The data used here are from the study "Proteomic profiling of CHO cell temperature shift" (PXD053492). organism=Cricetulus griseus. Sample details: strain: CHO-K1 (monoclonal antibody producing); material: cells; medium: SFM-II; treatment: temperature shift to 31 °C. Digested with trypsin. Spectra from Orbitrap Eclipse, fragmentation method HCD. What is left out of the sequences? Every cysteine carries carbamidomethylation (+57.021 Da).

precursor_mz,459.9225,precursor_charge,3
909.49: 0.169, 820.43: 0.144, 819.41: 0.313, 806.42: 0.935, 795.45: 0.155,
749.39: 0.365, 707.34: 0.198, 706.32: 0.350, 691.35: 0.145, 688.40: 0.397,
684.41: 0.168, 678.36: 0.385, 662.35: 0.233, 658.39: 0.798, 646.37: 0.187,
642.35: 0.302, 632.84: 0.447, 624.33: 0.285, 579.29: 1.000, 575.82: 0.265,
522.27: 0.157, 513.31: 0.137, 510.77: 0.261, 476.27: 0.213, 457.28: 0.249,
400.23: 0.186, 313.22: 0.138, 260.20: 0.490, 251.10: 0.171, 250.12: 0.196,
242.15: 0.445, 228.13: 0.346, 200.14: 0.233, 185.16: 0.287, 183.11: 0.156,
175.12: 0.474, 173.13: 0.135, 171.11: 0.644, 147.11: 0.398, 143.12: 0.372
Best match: INIQNHPTTALR
Assignment confidence: 0.99
Next best: none found
Monoisotopic mass: 1376.7524 Da; Precursor error: -4.9 ppm; Bonds covered: 6 of 11; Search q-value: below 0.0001
Fragment annotation: 175.12 y1 | 200.14 a2 | 228.13 b2 | 313.22 a3 | 510.77 y9-NH3(2+) | 575.82 y10(2+) | 624.33 y11-NH3(2+) | 632.84 y11(2+) | 658.39 y6 | 795.45 y7 | 909.49 y8